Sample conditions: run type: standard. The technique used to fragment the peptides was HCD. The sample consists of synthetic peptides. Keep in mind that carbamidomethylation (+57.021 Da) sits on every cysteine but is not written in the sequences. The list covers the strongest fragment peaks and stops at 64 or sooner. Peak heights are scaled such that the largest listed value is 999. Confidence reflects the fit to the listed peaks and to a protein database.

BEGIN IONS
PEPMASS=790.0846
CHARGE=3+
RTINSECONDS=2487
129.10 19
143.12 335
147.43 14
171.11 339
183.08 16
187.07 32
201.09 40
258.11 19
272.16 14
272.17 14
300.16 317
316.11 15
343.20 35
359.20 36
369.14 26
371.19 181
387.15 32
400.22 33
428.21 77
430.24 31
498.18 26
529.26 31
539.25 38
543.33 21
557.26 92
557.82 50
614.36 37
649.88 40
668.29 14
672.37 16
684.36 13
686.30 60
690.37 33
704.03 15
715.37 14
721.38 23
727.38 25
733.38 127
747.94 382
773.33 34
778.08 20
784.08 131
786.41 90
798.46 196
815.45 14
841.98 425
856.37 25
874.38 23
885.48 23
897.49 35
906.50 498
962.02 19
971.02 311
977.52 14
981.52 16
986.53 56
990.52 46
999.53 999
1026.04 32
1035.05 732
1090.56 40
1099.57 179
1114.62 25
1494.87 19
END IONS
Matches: {"GLEAGEESTPVALKTVNELASPR": "secure, 99%"}
Mods: none
Chemical formula: C101H170N28O37
Precursor error: +1.6 ppm
Matched intensity: 96%
Marked peaks:
999.53 → y19++
1035.05 → y20++
906.50 → y17++
841.98 → y16++
747.94 → y14++
171.11 → b2
143.12 → a2
300.16 → b3
971.02 → y18++
798.46 → y15++
371.19 → b4
1099.57 → y21++
784.08 → precursor-H2O+++
733.38 → b15-H2O++
557.26 → b6
786.41 → y7
428.21 → b5
686.30 → b7
986.53 → y9
557.82 → y10++
990.52 → y19-H2O++
201.09 → int(EA)
649.88 → y12++
1090.56 → y21-H2O++
539.25 → b6-H2O
614.36 → y11++
359.20 → y3
343.20 → a4
897.49 → y17-H2O++
773.33 → b8
690.37 → y20+++
400.22 → a5
1026.04 → y20-H2O++
187.07 → int(GE)
387.15 → int(EAGE)
430.24 → y4
529.26 → a6
856.37 → b9-H2O
1114.62 → y10
874.38 → b9
885.48 → y8
543.33 → y5
258.11 → int(EAG)
962.02 → y18-H2O++
1494.87 → y14
672.37 → y6
183.08 → int(EA-H2O)
316.11 → int(GEE)
668.29 → b7-H2O
272.17 → y2
272.16 → a3